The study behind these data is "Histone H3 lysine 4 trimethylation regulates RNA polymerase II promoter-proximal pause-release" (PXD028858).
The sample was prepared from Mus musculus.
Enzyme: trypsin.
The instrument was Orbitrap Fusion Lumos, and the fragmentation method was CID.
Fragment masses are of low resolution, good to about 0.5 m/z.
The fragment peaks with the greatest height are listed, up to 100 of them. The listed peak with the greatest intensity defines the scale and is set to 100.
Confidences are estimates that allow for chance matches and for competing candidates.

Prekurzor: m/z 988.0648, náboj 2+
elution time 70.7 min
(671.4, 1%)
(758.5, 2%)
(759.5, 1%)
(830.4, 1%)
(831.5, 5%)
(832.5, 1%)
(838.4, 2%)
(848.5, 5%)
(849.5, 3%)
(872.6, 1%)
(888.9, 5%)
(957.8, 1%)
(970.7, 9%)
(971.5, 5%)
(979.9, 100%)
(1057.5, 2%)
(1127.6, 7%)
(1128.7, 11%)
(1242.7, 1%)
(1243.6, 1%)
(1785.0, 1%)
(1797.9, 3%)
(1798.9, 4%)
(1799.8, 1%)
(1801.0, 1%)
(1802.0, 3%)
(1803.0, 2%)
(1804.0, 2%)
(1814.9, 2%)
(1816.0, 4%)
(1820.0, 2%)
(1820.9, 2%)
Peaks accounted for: 758.5 y7 | 1127.6 y11 | 888.9 y14 2+ +TK[+304.2071]D | 848.5 b5 | 831.5 b5-NH3 | 979.9 precursor-NH3 2+ | 759.5 y7 iso1 | 832.5 b5-NH3 iso1 | 849.5 b5 iso1
Peptide: QATK[+304.2071]DAGQISGLNVLR, probable, 90%
Mods: a TMTpro tag on K4
Chemical formula: C78[13C]7H148N24[15N]2O27
Theoretical neutral mass: 1974.1183 Da
Mass error: -1.6 ppm
Matched intensity: 68%
Bond coverage: 3 of 15
Protein: Stress-70 protein, mitochondrial (Hspa9, P38647)
Measured neutral mass: 1974.115 Da
Order not shown by the fragments: Q1-A2, T3-D5, A6-I9, S10-R16